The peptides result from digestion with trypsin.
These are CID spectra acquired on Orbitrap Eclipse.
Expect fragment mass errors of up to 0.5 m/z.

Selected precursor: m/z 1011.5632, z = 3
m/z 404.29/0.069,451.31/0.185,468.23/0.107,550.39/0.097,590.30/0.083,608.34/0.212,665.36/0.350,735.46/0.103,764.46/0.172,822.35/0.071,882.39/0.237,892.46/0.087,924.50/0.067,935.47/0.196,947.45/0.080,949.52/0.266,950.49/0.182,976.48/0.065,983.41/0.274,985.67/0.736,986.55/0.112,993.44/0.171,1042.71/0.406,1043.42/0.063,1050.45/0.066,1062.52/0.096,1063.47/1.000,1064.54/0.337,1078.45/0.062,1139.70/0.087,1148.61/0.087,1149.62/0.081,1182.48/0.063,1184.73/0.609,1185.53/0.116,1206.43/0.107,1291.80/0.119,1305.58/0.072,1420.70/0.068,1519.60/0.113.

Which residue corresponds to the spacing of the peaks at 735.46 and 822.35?
A gap of 86.89 fits serine (S), residue mass 87.03.

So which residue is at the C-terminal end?
That is lysine (K).

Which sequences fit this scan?
(tmtpro)-TTDISIQPPSAQLEVQAGQVDVK(tmtpro) (confidence 0.99)

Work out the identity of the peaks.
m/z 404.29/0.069 ?,451.31/0.185 y1,468.23/0.107 b6^2,550.39/0.097 y2,590.30/0.083 ?,608.34/0.212 ?,665.36/0.350 y3,735.46/0.103 b4,764.46/0.172 y4,822.35/0.071 b5,882.39/0.237 ?,892.46/0.087 y5,924.50/0.067 ?,935.47/0.196 b6,947.45/0.080 ?,949.52/0.266 y6,950.49/0.182 y6 13C,976.48/0.065 y16-H2O^2,983.41/0.274 ?,985.67/0.736 y16^2,986.55/0.112 ?,993.44/0.171 ?,1042.71/0.406 b17^2,1043.42/0.063 ?,1050.45/0.066 ?,1062.52/0.096 b18-H2O^2 or b18-NH3^2,1063.47/1.000 b7,1064.54/0.337 b7 13C,1078.45/0.062 ?,1139.70/0.087 ?,1148.61/0.087 y8,1149.62/0.081 ?,1182.48/0.063 ?,1184.73/0.609 b20^2,1185.53/0.116 ?,1206.43/0.107 y20^2,1291.80/0.119 b22^2,1305.58/0.072 ?,1420.70/0.068 ?,1519.60/0.113 ?.